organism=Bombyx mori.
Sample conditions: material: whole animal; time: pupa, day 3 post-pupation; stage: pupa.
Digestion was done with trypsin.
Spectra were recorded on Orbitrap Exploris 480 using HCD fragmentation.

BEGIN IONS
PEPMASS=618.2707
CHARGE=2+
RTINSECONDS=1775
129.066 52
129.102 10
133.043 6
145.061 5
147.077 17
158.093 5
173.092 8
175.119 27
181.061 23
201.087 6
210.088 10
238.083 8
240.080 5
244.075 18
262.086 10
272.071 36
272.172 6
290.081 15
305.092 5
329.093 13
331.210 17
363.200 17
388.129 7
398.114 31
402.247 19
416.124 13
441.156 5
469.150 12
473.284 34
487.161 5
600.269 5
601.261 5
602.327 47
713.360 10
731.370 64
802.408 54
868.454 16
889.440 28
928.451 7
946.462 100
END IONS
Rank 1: EC(cam)GSAEEAAGVR
Probability: 0.99
Calculated mass: 1234.5248 Da
Order taken from the database: E1-C2, G10-V11
Peak assignments: [(946.462, "y_10"), (731.370, "y_7"), (802.408, "y_8"), (129.066, "int AG"), (602.327, "y_6"), (272.071, "b_2-H2O"), (473.284, "y_5"), (889.440, "y_9"), (175.119, "y_1"), (402.247, "y_4"), (331.210, "y_3"), (290.081, "b_2"), (416.124, "b_4-H2O"), (329.093, "b_3-H2O"), (713.360, "y_7-H2O"), (262.086, "a_2"), (173.092, "int AE-CO"), (928.451, "y_10-H2O"), (201.087, "int AE"), (133.043, "immonium C(cam)"), (158.093, "y_1-NH3"), (305.092, "int C(cam)GS"), (145.061, "int GS"), (487.161, "b_5-H2O")]